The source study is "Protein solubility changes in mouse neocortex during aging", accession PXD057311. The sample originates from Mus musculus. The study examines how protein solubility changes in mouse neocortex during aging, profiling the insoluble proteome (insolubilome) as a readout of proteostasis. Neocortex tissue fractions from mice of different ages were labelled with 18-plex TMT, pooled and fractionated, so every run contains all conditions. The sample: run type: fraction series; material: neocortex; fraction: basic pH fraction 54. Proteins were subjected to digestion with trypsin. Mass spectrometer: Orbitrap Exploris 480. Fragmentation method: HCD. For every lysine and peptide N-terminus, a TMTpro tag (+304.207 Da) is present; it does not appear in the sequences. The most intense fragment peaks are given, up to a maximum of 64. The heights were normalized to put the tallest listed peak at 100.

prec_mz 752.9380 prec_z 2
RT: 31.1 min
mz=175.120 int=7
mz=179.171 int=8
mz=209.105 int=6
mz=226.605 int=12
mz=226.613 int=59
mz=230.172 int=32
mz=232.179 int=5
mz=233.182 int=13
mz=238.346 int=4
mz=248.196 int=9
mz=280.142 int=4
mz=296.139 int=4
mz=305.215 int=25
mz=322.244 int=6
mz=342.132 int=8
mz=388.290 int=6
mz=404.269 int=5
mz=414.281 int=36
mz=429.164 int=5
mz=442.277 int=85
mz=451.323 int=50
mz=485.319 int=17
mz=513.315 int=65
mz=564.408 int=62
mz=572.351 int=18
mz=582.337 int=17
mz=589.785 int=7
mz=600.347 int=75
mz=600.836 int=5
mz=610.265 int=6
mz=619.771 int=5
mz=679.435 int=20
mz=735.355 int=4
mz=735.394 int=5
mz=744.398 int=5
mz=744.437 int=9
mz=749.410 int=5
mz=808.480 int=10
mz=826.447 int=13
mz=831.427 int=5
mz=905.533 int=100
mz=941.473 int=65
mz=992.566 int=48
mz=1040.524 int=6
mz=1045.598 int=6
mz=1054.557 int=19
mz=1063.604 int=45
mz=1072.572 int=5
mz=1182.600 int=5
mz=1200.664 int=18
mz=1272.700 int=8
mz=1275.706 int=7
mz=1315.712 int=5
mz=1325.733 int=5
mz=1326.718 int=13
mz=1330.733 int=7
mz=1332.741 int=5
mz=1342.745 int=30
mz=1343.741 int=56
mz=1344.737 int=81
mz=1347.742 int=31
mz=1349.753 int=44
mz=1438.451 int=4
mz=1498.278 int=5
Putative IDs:
* HASPEDIK, 99%
Share of listed intensity explained: 58% | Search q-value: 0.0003 | Protein's organism: Mus musculus
Peak annotations:
mz=175.120 int=7 ?
mz=179.171 int=8 ?
mz=209.105 int=6 ?
mz=226.605 int=12 ?
mz=226.613 int=59 ?
mz=230.172 int=32 ?
mz=232.179 int=5 ?
mz=233.182 int=13 ?
mz=238.346 int=4 ?
mz=248.196 int=9 ?
mz=280.142 int=4 ?
mz=296.139 int=4 ?
mz=305.215 int=25 whole tag
mz=322.244 int=6 ?
mz=342.132 int=8 int(PED)
mz=388.290 int=6 ?
mz=404.269 int=5 ?
mz=414.281 int=36 a1+
mz=429.164 int=5 int(SPED)
mz=442.277 int=85 b1+
mz=451.323 int=50 y1+
mz=485.319 int=17 a2+
mz=513.315 int=65 b2+
mz=564.408 int=62 y2+
mz=572.351 int=18 a3+
mz=582.337 int=17 b3-H2O+
mz=589.785 int=7 ?
mz=600.347 int=75 b3+
mz=600.836 int=5 ?
mz=610.265 int=6 ?
mz=619.771 int=5 ?
mz=679.435 int=20 y3+
mz=735.355 int=4 ?
mz=735.394 int=5 ?
mz=744.398 int=5 ?
mz=744.437 int=9 ?
mz=749.410 int=5 ?
mz=808.480 int=10 y4+
mz=826.447 int=13 b5+
mz=831.427 int=5 ?
mz=905.533 int=100 y5+
mz=941.473 int=65 b6+
mz=992.566 int=48 y6+
mz=1040.524 int=6 ?
mz=1045.598 int=6 y7-H2O+
mz=1054.557 int=19 b7+
mz=1063.604 int=45 y7+
mz=1072.572 int=5 ?
mz=1182.600 int=5 ?
mz=1200.664 int=18 ?
mz=1272.700 int=8 ?
mz=1275.706 int=7 ?
mz=1315.712 int=5 ?
mz=1325.733 int=5 ?
mz=1326.718 int=13 ?
mz=1330.733 int=7 ?
mz=1332.741 int=5 ?
mz=1342.745 int=30 ?
mz=1343.741 int=56 ?
mz=1344.737 int=81 ?
mz=1347.742 int=31 ?
mz=1349.753 int=44 ?
mz=1438.451 int=4 ?
mz=1498.278 int=5 ?